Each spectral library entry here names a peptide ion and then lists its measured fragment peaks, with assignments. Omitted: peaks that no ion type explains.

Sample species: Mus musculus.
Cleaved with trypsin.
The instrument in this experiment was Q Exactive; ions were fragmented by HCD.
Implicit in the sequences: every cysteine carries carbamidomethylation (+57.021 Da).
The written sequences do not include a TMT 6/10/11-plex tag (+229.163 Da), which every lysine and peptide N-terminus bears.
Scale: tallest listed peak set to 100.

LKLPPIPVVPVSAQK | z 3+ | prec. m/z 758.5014
    [169.133, 89] = internal PV-CO
    [195.112, 3] = internal PP
    [197.128, 93] = internal PV
    [230.169, 60] = cleaved tag
    [266.149, 3] = internal PVS-H2O
    [284.159, 10] = internal PVS
    [296.196, 13] = internal PVV
    [308.195, 11] = internal LPP
    [315.258, 5] = a1
    [343.253, 8] = b1
    [350.758, 17] = b2(2+)
    [355.196, 4] = internal PVSA
    [376.274, 37] = y1
    [407.300, 91] = b3(2+)
    [429.764, 11] = y6(2+)
    [455.826, 52] = b4(2+)
    [471.347, 3] = internal KL
    [483.254, 3] = internal PVSAQ
    [487.305, 5] = y2-NH3
    [504.331, 21] = y2
    [560.894, 100] = b6(2+)
    [575.368, 20] = y3
    [603.384, 3] = internal PPIPVV
    [609.420, 7] = b7(2+)
    [658.954, 22] = b8(2+)
    [662.400, 57] = y4
    [672.514, 6] = a2
    [700.509, 36] = b2
    [761.469, 13] = y5
    [785.597, 12] = a3
    [813.593, 48] = b3
    [840.511, 3] = y6-H2O
    [841.499, 2] = y6-NH3
    [858.521, 88] = y6
    [910.646, 5] = b4
    [957.589, 9] = y7
    [1092.787, 10] = a6
    [1120.781, 16] = b6
    [1153.709, 11] = y9
    [1316.900, 3] = b8
Probability: 99%

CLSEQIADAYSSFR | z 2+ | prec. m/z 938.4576
    [101.071, 7] = imm. Q
    [102.055, 10] = imm. E
    [120.081, 21] = imm. F
    [136.075, 22] = imm. Y
    [158.092, 12] = y1-NH3
    [175.119, 38] = y1
    [207.112, 9] = internal AY-CO
    [230.170, 100] = cleaved tag
    [235.107, 8] = internal AY
    [258.109, 6] = internal EQ
    [305.160, 11] = y2-NH3
    [322.187, 7] = y2
    [362.205, 25] = a1
    [390.200, 56] = b1
    [392.192, 6] = y3-NH3
    [409.219, 6] = y3
    [475.290, 9] = a2
    [479.223, 6] = y4-NH3
    [496.251, 6] = y4
    [503.284, 18] = b2
    [590.316, 18] = b3
    [691.362, 7] = a4
    [719.357, 24] = b4
    [730.349, 86] = y6
    [819.422, 8] = a5
    [845.381, 6] = y7
    [847.416, 45] = b5
    [916.414, 13] = y8
    [929.450, 9] = prec-H2O(2+)
    [932.503, 6] = a6
    [960.501, 15] = b6
    [1029.497, 9] = y9
    [1031.536, 8] = b7
    [1146.565, 27] = b8
    [1157.559, 11] = y10
    [1217.601, 12] = b9
    [1286.595, 9] = y11
    [1373.630, 19] = y12
    [1486.714, 15] = y13
Probability: 99%

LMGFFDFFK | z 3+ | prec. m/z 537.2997
    [120.081, 100] = imm. F
    [230.170, 17] = cleaved tag
    [235.107, 5] = internal FD-CO
    [263.102, 4] = internal FD
    [315.259, 4] = a1
    [343.254, 8] = b1
    [376.275, 27] = y1
    [474.294, 7] = b2
    [523.343, 22] = y2
    [531.315, 17] = b3
    [650.388, 11] = a4
    [670.411, 5] = y3
    [678.383, 13] = b4
    [785.437, 2] = y4
    [797.456, 1] = a5
    [825.452, 2] = b5
    [940.478, 10] = b6
Probability: 99%

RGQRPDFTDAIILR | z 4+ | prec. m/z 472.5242
    [112.087, 9] = imm. R-NH3
    [120.081, 45] = imm. F
    [157.108, 6] = y1-H2O
    [158.092, 21] = y1-NH3
    [175.119, 100] = y1
    [199.180, 17] = internal II-CO
    [227.175, 14] = internal II
    [230.170, 93] = cleaved tag
    [271.176, 25] = y2-NH3
    [288.203, 40] = y2
    [313.848, 98] = b6(3+)
    [355.716, 13] = b4-NH3(2+)
    [384.261, 8] = y3-NH3
    [401.286, 83] = y3
    [434.896, 52] = b9(3+)
    [461.755, 73] = b6-NH3(2+)
    [470.269, 31] = b6(2+)
    [514.370, 27] = y4
    [535.290, 10] = b7-NH3(2+)
    [585.407, 26] = y5
    [642.833, 8] = b9-H2O(2+)
    [643.327, 46] = b9-NH3(2+)
    [651.840, 98] = b9(2+)
    [678.844, 8] = b10-NH3(2+)
    [687.358, 27] = b10(2+)
    [700.432, 12] = y6
    [743.900, 9] = b11(2+)
    [948.549, 10] = y8
Probability: 99%

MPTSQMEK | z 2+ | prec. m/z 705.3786
    [171.112, 3] = internal PT-CO
    [181.097, 1] = internal PT-H2O
    [199.107, 3] = internal PT
    [216.097, 2] = internal SQ
    [230.170, 100] = cleaved tag
    [268.128, 2] = internal PTS-H2O
    [286.139, 1] = internal PTS
    [333.215, 33] = a1
    [361.210, 39] = b1
    [376.275, 20] = y1
    [414.197, 3] = internal PTSQ
    [458.264, 1] = b2
    [487.306, 1] = y2-H2O
    [505.317, 10] = y2
    [525.278, 3] = y7(2+)
    [531.317, 1] = a3
    [545.237, 2] = internal PTSQM
    [559.310, 3] = b3
    [618.349, 1] = y3-H2O
    [636.357, 11] = y3
    [646.340, 3] = b4
    [674.280, 1] = internal PTSQME
    [696.376, 1] = prec-H2O(2+)
    [746.404, 3] = y4-H2O
    [747.389, 2] = y4-NH3
    [764.416, 4] = y4
    [774.400, 5] = b5
    [851.448, 11] = y5
    [905.439, 3] = b6
    [952.495, 5] = y6
    [1031.534, 3] = y7-H2O
    [1032.520, 1] = y7-NH3
    [1034.481, 3] = b7
    [1049.547, 39] = y7
Probability: 99%

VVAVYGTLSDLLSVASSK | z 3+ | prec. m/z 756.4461
    [136.075, 42] = imm. Y
    [173.128, 7] = internal LS-CO
    [187.144, 7] = internal TL-CO
    [201.123, 14] = internal LS
    [215.139, 8] = internal TL
    [229.118, 8] = internal DL
    [230.170, 100] = cleaved tag
    [298.139, 10] = internal LSD-H2O
    [316.150, 9] = internal LSD
    [329.238, 14] = b1
    [376.275, 81] = y1
    [428.306, 13] = b2
    [446.277, 6] = y2-NH3
    [463.307, 37] = y2
    [499.343, 39] = b3
    [550.339, 59] = y3
    [598.411, 76] = b4
    [621.375, 74] = y4
    [720.444, 19] = y5
    [761.474, 33] = b5
    [807.475, 28] = y6
    [818.495, 24] = b6
    [901.533, 34] = b7-H2O
    [919.543, 34] = b7
    [1234.686, 21] = b10
Probability: 99%